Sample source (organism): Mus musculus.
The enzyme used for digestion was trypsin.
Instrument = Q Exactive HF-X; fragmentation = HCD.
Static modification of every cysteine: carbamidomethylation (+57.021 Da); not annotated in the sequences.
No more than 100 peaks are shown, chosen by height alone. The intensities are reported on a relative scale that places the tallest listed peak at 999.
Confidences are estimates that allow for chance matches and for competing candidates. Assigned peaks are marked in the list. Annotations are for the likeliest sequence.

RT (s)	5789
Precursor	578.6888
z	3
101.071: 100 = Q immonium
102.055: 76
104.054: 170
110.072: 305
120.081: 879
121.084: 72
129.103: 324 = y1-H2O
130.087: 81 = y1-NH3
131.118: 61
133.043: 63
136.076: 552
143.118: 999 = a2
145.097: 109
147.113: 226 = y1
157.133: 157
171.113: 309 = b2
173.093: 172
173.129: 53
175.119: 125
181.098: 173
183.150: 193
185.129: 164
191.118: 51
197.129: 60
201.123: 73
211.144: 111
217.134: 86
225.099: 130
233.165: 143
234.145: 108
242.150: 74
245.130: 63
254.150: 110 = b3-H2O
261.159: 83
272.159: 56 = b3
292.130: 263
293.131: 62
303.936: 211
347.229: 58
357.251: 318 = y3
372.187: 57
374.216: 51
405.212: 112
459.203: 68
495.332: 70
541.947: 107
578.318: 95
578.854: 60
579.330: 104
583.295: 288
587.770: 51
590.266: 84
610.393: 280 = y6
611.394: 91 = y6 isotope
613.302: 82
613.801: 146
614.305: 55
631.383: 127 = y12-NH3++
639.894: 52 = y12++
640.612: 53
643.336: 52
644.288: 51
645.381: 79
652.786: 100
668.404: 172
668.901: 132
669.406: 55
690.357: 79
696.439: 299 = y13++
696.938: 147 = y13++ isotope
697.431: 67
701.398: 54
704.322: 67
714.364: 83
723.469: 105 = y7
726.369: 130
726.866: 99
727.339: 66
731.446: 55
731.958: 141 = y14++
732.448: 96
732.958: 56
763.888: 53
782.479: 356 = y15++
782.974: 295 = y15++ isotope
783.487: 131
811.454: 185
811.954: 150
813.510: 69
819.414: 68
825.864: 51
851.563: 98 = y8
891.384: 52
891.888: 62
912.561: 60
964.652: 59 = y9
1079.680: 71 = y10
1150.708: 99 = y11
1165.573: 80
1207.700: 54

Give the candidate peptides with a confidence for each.
GITALQADIKLPGVPIK [99%]

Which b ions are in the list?
b2 and b3.

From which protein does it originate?
Polyribonucleotide nucleotidyltransferase 1, mitochondrial (Pnpt1, Q8K1R3), residues 553 to 569.